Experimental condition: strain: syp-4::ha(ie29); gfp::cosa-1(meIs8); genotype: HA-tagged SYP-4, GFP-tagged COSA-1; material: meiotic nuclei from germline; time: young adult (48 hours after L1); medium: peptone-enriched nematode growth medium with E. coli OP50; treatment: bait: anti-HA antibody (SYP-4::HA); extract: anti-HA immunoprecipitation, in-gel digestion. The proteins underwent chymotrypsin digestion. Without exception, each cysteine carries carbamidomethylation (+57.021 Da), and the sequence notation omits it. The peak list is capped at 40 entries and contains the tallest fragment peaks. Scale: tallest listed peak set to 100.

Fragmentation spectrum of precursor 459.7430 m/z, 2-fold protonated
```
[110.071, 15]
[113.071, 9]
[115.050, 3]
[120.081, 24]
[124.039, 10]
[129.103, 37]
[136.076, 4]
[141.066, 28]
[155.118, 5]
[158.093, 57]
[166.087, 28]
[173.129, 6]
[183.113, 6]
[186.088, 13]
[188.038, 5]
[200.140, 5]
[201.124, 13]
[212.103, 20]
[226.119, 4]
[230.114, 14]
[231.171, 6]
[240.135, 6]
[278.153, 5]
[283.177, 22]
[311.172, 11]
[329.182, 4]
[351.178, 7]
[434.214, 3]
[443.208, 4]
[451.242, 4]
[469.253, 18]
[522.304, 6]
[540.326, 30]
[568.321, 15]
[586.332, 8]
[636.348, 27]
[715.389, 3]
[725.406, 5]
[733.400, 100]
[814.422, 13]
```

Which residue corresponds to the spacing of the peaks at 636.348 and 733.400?
The gap amounts to 97.052; the matching residue is proline (P) at residue mass 97.053.

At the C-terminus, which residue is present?
Phenylalanine [F].

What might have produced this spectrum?
NAPNRTVF, 99%

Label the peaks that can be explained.
y_1: 166.087
y_4: 522.304
y_5: 636.348
y_6: 733.400
b_2: 186.088
y_6-H2O: 715.389
a_2: 158.093
TV-CO internal: 173.129
TV-H2O internal: 183.113
TV internal: 201.124
PN internal: 212.103
PNRT internal: 469.253
PNRTV internal: 568.321
Imm-F: 120.081

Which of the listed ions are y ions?
y1, y4, y5 and y6.

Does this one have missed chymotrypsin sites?
The peptide contains none.